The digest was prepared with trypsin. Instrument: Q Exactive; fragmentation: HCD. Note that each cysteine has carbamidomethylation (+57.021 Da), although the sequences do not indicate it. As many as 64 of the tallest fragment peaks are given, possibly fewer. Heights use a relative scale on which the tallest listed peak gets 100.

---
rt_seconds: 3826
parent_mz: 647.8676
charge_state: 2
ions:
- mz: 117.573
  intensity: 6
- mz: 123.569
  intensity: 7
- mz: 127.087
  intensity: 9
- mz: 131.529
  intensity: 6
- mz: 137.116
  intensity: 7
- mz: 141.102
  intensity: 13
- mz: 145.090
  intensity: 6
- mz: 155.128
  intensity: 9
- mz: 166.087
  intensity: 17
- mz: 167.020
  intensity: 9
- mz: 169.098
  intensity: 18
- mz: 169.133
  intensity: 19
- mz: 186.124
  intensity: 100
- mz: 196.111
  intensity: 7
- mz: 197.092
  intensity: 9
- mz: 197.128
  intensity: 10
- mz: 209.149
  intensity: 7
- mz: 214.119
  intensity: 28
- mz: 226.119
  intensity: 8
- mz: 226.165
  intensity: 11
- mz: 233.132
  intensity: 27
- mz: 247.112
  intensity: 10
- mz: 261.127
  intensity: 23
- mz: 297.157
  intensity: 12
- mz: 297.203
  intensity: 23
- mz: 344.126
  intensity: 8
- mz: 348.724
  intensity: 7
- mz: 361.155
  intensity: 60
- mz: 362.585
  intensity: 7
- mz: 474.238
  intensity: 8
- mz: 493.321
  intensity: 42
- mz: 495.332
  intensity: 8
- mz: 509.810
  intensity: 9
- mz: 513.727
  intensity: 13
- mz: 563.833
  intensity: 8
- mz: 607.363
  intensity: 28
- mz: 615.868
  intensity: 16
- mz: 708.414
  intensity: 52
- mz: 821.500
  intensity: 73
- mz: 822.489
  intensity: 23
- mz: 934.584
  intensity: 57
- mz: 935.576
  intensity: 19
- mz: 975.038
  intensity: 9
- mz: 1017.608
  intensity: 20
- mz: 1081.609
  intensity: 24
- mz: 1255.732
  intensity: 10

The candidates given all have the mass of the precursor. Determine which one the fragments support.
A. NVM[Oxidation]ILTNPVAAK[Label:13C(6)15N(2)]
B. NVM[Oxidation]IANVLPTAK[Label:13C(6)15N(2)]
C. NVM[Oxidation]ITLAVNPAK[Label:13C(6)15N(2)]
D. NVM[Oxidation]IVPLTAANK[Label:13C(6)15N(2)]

Answer: A, NVM[Oxidation]ILTNPVAAK[Label:13C(6)15N(2)]. Ion matches (b and y): 12 for A, 8 for B, 9 for C and 7 for D.

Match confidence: confident, 99%
Assignments: 137.116 is y1-H2O; 155.128 is y1; 169.133 is internal PV-CO; 186.124 is a2; 196.111 is b2-H2O; 197.092 is b2-NH3; 197.128 is internal PV; 214.119 is b2; 226.165 is y2; 233.132 is internal M[Oxidation]I-CO; 247.112 is internal VM[Oxidation]; 261.127 is internal M[Oxidation]I; 297.157 is b3-CH4SO; 297.203 is y3; 344.126 is b3-NH3; 361.155 is b3; 474.238 is b4; 493.321 is y5; 607.363 is y6; 615.868 is precursor-CH4SO^2; 708.414 is y7; 821.500 is y8; 934.584 is y9; 1081.609 is y10